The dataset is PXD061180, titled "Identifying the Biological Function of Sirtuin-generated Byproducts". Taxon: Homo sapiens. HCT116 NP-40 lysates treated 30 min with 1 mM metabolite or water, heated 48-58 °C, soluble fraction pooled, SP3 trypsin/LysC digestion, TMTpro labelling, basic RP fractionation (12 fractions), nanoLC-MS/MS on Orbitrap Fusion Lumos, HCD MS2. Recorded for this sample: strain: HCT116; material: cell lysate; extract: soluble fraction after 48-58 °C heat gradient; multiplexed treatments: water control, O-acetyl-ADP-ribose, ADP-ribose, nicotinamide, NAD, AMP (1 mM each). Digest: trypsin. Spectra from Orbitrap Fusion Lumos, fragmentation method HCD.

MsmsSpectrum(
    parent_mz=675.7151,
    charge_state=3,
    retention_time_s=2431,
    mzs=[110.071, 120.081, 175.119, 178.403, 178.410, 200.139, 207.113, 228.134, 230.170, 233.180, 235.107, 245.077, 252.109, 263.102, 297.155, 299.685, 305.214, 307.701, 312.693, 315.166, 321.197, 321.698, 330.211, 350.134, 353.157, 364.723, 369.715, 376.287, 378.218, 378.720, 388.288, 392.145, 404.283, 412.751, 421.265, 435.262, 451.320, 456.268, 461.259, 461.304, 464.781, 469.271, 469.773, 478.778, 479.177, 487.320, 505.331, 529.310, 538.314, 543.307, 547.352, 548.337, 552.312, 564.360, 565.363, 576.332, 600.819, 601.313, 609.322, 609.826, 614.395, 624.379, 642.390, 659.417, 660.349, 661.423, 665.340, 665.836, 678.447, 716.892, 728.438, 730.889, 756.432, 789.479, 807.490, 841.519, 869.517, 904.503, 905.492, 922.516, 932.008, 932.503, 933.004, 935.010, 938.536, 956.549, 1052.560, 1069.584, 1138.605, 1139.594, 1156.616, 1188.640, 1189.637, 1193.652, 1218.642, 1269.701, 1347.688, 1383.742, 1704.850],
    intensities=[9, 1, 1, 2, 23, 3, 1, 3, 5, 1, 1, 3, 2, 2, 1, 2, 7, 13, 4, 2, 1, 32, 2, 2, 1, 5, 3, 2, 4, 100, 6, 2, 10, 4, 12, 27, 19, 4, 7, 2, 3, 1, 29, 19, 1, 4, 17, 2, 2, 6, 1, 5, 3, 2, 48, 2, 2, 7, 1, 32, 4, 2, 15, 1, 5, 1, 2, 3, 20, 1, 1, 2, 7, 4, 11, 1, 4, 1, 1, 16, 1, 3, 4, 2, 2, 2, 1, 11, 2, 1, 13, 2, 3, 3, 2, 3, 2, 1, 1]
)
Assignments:
451.320	y1 +K[+304.2071]
565.363	y2 +N
678.447	y3 +I
807.490	y4 +E
922.516	y5 +D
1069.584	y6 +F
1156.616	y7 +S
1269.701	y8 +L
1383.742	y9 +N
404.283	b1 +[+304.2071]-V
505.331	b2 +T
642.390	b3 +H
321.698	b3^2
756.432	b4 +N
378.720	b4^2
869.517	b5 +L
435.262	b5^2
956.549	b6 +S
478.778	b6^2
552.312	b7^2 +F
1218.642	b8 +D
609.826	b8^2
1347.688	b9 +E
730.889	b10^2 +I
547.352	y2-H2O
548.337	y2-NH3
661.423	y3-NH3
789.479	y4-H2O
904.503	y5-H2O
905.492	y5-NH3
1052.560	y6-NH3
1138.605	y7-H2O
1139.594	y7-NH3
487.320	b2-H2O
624.379	b3-H2O
312.693	b3-H2O^2
369.715	b4-H2O^2
938.536	b6-H2O
469.773	b6-H2O^2
543.307	b7-H2O^2
600.819	b8-H2O^2
601.313	b8-NH3^2
665.340	b9-H2O^2
665.836	b9-NH3^2
376.287	a1
614.395	a3
728.438	a4
841.519	a5
200.139	internal-NL-CO
207.113	internal-SF-CO
228.134	internal-NL
235.107	internal-SF
245.077	internal-DE
252.109	internal-HN
263.102	internal-FD
297.155	internal-NLS-H2O
315.166	internal-NLS
350.134	internal-SFD
353.157	internal-THN
392.145	internal-FDE
479.177	internal-SFDE
110.071	imm(H)
120.081	imm(F)
305.214	whole tag
Peptide call: [+304.2071]-VTHNLSFDEINK[+304.2071]
How sure: confident
Also possible: none in contention
Error: +2.3 ppm | Share of listed intensity explained: 80% | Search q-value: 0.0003 | Protein match: Alcohol dehydrogenase class-3 (ADH5, P11766) | Species: Homo sapiens | Precursor neutral mass: 2024.123 Da | Residues the ladder does not order: none